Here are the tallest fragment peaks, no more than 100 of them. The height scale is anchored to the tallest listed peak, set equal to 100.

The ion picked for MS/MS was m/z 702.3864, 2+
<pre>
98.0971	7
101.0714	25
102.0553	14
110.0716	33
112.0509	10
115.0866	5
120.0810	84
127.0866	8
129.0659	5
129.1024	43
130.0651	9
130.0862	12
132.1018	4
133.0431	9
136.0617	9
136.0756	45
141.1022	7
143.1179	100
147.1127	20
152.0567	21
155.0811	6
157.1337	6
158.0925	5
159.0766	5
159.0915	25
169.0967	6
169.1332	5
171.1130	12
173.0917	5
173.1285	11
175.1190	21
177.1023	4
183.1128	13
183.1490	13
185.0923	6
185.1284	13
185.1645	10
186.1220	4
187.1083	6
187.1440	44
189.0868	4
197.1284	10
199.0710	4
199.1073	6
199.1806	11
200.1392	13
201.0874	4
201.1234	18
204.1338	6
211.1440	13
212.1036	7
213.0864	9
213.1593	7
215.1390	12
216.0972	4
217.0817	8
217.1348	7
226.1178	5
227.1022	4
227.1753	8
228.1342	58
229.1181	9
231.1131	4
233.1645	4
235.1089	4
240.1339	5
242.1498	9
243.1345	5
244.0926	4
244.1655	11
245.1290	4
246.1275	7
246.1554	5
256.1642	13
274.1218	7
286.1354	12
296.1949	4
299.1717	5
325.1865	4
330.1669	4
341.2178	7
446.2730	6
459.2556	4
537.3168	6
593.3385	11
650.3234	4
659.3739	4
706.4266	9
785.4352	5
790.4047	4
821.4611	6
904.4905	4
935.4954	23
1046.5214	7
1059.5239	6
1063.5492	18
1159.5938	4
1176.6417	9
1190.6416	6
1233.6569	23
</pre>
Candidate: [Carbamidomethyl]-LGLQNDLFSLAR
Certainty: 0.85
Mods: carbamidomethylation on the N-terminus | Calculated mass: 1402.7569 Da | Observed mass: 1402.758 Da | Stretches of unproven order: S9-L10
Explained peaks: Q immonium at 101.07, F immonium at 120.08, a1 at 143.12, y1-NH3 at 158.09, b1 at 171.11, y1 at 175.12, a2 at 200.14, b2 at 228.13, y2 at 246.16, int GLQ at 299.17, b3 at 341.22, y4 at 446.27, y5 at 593.34, y6 at 706.43, y7 at 821.46, y8 at 935.50, y9-NH3 at 1046.52, y9 at 1063.55, y10 at 1176.64, y11 at 1233.66

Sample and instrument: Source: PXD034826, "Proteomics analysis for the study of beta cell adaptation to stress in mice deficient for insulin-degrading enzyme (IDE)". The sample analysed here came from Mus musculus. Conditions of this sample: strain: NOD; material: pancreatic islets. Cleavage enzyme: trypsin. Acquisition instrument: timsTOF. Multiply charged fragments may be listed at their singly charged m/z, since the data were charge-deconvoluted.